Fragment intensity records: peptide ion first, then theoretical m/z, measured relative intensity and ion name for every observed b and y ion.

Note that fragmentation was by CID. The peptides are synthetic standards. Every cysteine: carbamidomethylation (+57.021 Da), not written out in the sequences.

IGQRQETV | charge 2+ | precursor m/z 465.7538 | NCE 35
171.113	4	b2+
219.134	25	y2+
292.169	2	b5++
299.171	4	b3+
348.177	6	y3+
356.690	7	b6++
380.701	8	y6++
407.214	100	b7++
409.212	9	y7++
455.272	7	b4+
476.235	2	y4+
583.331	12	b5+
632.336	12	y5+
712.374	49	b6+
760.395	11	y6+
813.421	12	b7+
817.416	20	y7+

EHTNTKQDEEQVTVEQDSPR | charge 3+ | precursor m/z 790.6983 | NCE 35
267.109	4	b2+
272.172	11	y2+
301.648	2	y5++
359.204	15	y3+
368.156	2	b3+
415.704	6	y7++
466.228	7	y8++
474.231	9	y4+
477.717	4	b8++
515.762	6	y9++
542.239	2	b9++
579.791	4	y10++
583.247	4	b5+
602.289	22	y5+
606.760	13	b10++
644.312	17	y11++
670.789	19	b11++
708.834	11	y12++
711.342	63	b6+
720.323	70	b12++
731.332	78	y6+
766.347	7	y13++
770.847	31	b13++
820.382	26	b14++
830.400	33	y7+
839.401	4	b7+
884.903	15	b15++
931.448	100	y8+
944.948	2	y16++
948.932	15	b16++
1001.969	7	y17++
1006.446	13	b17++
1030.516	22	y9+
1049.962	9	b18++
1052.493	13	y18++
1158.575	4	y10+
1212.513	4	b10+

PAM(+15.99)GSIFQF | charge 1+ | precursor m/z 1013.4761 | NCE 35
316.133	7	b3+
373.154	12	b4+
441.213	3	y3+
460.186	11	b5+
554.297	1	y4+
573.270	25	b6+
641.329	1	y5+
698.351	3	y6+
720.339	34	b7+
845.386	17	y7+
848.397	100	b8+
916.423	4	y8+

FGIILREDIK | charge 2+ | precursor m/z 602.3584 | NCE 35
205.097	2	b2+
260.197	31	y2+
318.181	7	b3+
375.224	3	y3+
431.265	5	b4+
443.771	7	y7++
472.764	6	b8++
500.314	12	y8++
504.266	4	y4+
528.824	7	y9++
529.306	5	b9++
544.349	7	b5+
660.367	10	y5+
700.450	4	b6+
773.452	16	y6+
829.493	8	b7+
886.536	14	y7+
944.520	100	b8+
999.620	2	y8+
1056.641	7	y9+
1057.604	36	b9+

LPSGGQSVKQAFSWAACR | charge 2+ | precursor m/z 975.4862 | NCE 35
335.150	5	y2+
355.198	1	b4+
406.187	11	y3+
412.219	2	b5+
477.224	22	y4+
491.769	1	b10++
540.278	11	b6+
612.801	2	y10++
627.310	6	b7+
644.338	2	b13++
662.335	2	y11++
663.303	23	y5+
705.851	3	y12++
726.378	14	b8+
737.378	3	b14++
750.335	48	y6+
769.880	3	y13++
772.896	4	b15++
798.391	13	y14++
808.415	2	b16++
826.902	52	y15++
854.473	20	b9+
870.418	63	y16++
897.404	46	y7+
918.944	100	y17++
968.441	55	y8+
982.532	3	b10+
1053.569	18	b11+
1096.499	73	y9+
1200.637	18	b12+
1224.594	85	y10+
1287.669	8	b13+
1323.663	22	y11+
1410.695	28	y12+
1473.749	9	b14+
1538.753	1	y13+
1544.786	6	b15+
1595.775	2	y14+
1615.823	4	b16+
1652.796	3	y15+
1739.828	7	y16+
1775.853	3	b17+

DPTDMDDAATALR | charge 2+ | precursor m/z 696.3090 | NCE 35
213.087	4	b2+
288.203	11	y2+
314.135	17	b3+
359.240	26	y3+
416.712	1	y8++
429.162	34	b4+
460.288	59	y4+
482.232	7	y9++
531.325	58	y5+
539.745	4	y10++
560.202	55	b5+
590.269	22	y11++
602.362	39	y6+
638.796	51	y12++
675.229	58	b6+
717.389	52	y7+
790.256	21	b7+
832.416	100	y8+
861.293	27	b8+
932.330	36	b9+
963.456	76	y9+
1033.378	14	b10+
1078.483	59	y10+
1104.415	9	b11+
1179.531	20	y11+
1217.499	13	b12+

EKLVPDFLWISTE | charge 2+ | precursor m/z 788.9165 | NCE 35
249.108	8	y2+
258.145	16	b2+
336.140	27	y3+
341.692	6	b6++
371.229	8	b3+
415.226	4	b7++
449.224	14	y4+
470.297	100	b4+
471.768	78	b8++
564.808	2	b9++
567.350	6	b5+
621.350	10	b10++
635.304	43	y5+
664.866	12	b11++
682.377	12	b6+
715.390	12	b12++
724.395	12	y12++
748.388	20	y6+
829.445	10	b7+
895.456	6	y7+
942.529	18	b8+
1107.536	51	y9+
1128.609	6	b9+
1206.604	2	y10+
1241.693	8	b10+

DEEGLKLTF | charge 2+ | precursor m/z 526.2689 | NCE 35
166.086	37	y1+
245.077	54	b2+
267.134	28	y2+
374.119	28	b3+
380.218	13	y3+
393.206	2	b7++
404.234	4	y7++
431.141	9	b4+
443.729	23	b8++
468.755	3	y8++
508.313	100	y4+
544.225	43	b5+
621.397	12	y5+
672.320	11	b6+
678.419	59	y6+
785.404	37	b7+
807.461	69	y7+
886.452	96	b8+

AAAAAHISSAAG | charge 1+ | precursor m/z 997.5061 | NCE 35
493.252	15	b6+
606.336	55	b7+
642.321	10	y7+
693.368	19	b8+
713.358	5	y8+
780.400	18	b9+
784.395	3	y9+
851.437	55	b10+
855.432	5	y10+
922.474	100	b11+

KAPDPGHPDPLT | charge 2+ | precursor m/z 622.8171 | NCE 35
200.139	4	b2+
330.202	22	y3+
412.219	65	b4+
417.211	2	y8++
445.229	1	y4+
458.220	7	b9++
506.746	4	b10++
523.251	16	y10++
542.282	22	y5+
558.770	7	y11++
563.288	31	b11++
566.293	4	b6+
679.341	2	y6+
703.352	29	b7+
736.362	1	y7+
800.405	2	b8+
833.415	100	y8+
915.432	44	b9+
948.442	2	y9+
1012.485	1	b10+
1045.495	20	y10+
1116.532	8	y11+

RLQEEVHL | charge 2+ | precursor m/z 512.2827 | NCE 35
269.161	19	y2+
270.192	3	b2+
368.229	14	y3+
398.251	2	b3+
446.735	100	b7++
497.272	3	y4+
527.294	6	b4+
656.336	33	b5+
755.405	76	b6+
892.464	5	b7+

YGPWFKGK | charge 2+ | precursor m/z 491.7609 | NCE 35
204.134	4	y2+
221.092	5	b2+
332.229	3	y3+
381.719	100	y6++
410.229	24	y7++
479.298	14	y4+
504.224	1	b4+
651.293	4	b5+
665.377	9	y5+
762.430	18	y6+
779.388	2	b6+
819.451	10	y7+
836.409	2	b7+

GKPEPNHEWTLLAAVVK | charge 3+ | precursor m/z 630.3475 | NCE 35
186.124	2	b2+
380.690	1	b7++
416.287	1	y4+
445.212	4	b8++
487.324	3	y5+
538.251	6	b9++
588.775	3	b10++
600.408	4	y6+
645.317	3	b11++
701.859	3	b12++
713.492	3	y7+
737.378	1	b13++
739.412	15	y13++
760.374	2	b7+
772.896	2	b14++
814.540	5	y8+
822.431	3	b15++
852.459	100	y15++
871.965	2	b16++
1000.619	5	y9+

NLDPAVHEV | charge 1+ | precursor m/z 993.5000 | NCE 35
384.188	20	y3+
483.256	5	y4+
610.320	13	b6+
651.346	100	y6+
747.378	29	b7+
766.373	10	y7+
876.421	43	b8+